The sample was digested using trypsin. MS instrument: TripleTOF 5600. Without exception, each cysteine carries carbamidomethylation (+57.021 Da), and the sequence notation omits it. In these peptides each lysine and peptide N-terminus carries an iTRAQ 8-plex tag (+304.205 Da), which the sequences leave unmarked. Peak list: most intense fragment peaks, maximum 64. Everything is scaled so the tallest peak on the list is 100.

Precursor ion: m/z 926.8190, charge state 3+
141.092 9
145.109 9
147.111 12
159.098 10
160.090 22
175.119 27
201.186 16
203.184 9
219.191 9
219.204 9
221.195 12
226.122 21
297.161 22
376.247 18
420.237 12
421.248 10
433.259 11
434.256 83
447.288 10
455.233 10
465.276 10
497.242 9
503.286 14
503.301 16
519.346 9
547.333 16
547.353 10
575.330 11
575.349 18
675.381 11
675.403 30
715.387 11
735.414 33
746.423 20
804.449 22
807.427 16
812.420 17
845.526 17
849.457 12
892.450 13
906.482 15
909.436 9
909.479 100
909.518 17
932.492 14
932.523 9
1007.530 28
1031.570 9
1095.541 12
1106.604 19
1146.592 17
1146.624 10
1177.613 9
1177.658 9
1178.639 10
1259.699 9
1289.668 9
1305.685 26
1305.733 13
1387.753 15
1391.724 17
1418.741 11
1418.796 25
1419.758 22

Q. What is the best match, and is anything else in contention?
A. AAQTQQVDLQPQAWPPPDTQVR
Probability: 99%
Alternatives: none in contention

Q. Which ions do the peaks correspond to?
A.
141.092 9 ?
145.109 9 ?
147.111 12 ?
159.098 10 ?
160.090 22 ?
175.119 27 y(1)
201.186 16 ?
203.184 9 ?
219.191 9 ?
219.204 9 ?
221.195 12 ?
226.122 21 ?
297.161 22 ?
376.247 18 b(1)
420.237 12 ?
421.248 10 ?
433.259 11 ?
434.256 83 ?
447.288 10 b(2)
455.233 10 ?
465.276 10 ?
497.242 9 ?
503.286 14 ?
503.301 16 y(4)
519.346 9 ?
547.333 16 ?
547.353 10 a(3)
575.330 11 ?
575.349 18 b(3)
675.381 11 ?
675.403 30 ?
715.387 11 y(6)
735.414 33 ?
746.423 20 ?
804.449 22 b(5)
807.427 16 ?
812.420 17 y(7)
845.526 17 ?
849.457 12 ?
892.450 13 y(8)-17
906.482 15 ?
909.436 9 ?
909.479 100 y(8)
909.518 17 ?
932.492 14 ?
932.523 9 b(6)
1007.530 28 ?
1031.570 9 b(7)
1095.541 12 y(9)
1106.604 19 ?
1146.592 17 b(8)
1146.624 10 ?
1177.613 9 ?
1177.658 9 ?
1178.639 10 ?
1259.699 9 b(9)
1289.668 9 ?
1305.685 26 ?
1305.733 13 ?
1387.753 15 b(10)
1391.724 17 y(12)
1418.741 11 ?
1418.796 25 ?
1419.758 22 ?

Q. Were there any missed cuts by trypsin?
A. Zero.

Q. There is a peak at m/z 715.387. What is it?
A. Ion y(6) is the peak at m/z 715.387: the last 6 residues (PDTQVR), charge 1+.